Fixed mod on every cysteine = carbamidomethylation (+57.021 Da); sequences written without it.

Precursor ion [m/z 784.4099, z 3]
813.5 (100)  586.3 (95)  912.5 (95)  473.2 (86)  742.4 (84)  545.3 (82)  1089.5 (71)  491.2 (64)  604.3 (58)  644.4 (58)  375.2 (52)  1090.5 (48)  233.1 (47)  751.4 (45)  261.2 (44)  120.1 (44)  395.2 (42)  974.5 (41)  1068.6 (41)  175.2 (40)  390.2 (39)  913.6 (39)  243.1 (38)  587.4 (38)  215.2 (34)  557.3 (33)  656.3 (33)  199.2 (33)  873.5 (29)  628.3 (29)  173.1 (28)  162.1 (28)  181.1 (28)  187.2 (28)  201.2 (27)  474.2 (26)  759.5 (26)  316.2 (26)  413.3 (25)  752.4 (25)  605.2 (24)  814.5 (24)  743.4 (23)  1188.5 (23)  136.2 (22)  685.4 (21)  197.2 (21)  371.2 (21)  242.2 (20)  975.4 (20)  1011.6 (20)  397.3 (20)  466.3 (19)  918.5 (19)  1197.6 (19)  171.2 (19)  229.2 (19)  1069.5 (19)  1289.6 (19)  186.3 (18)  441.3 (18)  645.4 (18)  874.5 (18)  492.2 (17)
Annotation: 175.2: y1 +R; 375.2: y3 +TV; 545.3: y5 +GI; 644.4: y6 +V; 759.5: y7 +D; 873.5: y8 +N; 974.5: y9 +T; 1188.5: y11 +VD; 1289.6: y12 +T; 261.2: b2 +(ac)-FA; 390.2: b3 +E; 491.2: b4 +T; 604.3: b5 +L; 751.4: b6 +F; 243.1: b2-H2O; 473.2: b4-H2O; 162.1: a1; 233.1: a2; 1089.5: y10 or b20 2+; 120.1: imm F; 474.2: b4-H2O isotope; 492.2: b4 isotope; 605.2: b5 isotope; 975.4: y9 isotope
Best hit: (ac)-FAETLFPTITVDTNDVGITVR 0.85
Formula: C106H167N25O35; Error: +0.9 ppm; Explained intensity: 44%; Backbone bonds with an ion: 14 of 20; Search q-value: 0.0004; Species: Salmonella phage

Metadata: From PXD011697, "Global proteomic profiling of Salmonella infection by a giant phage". The origin of the sample is Salmonella phage SPN3US. The sample: material: cells; medium: M9CA medium with glucose. The sample was digested using trypsin. Note that the instrument was Orbitrap Fusion Lumos. Fragment tolerance: 0.5 m/z.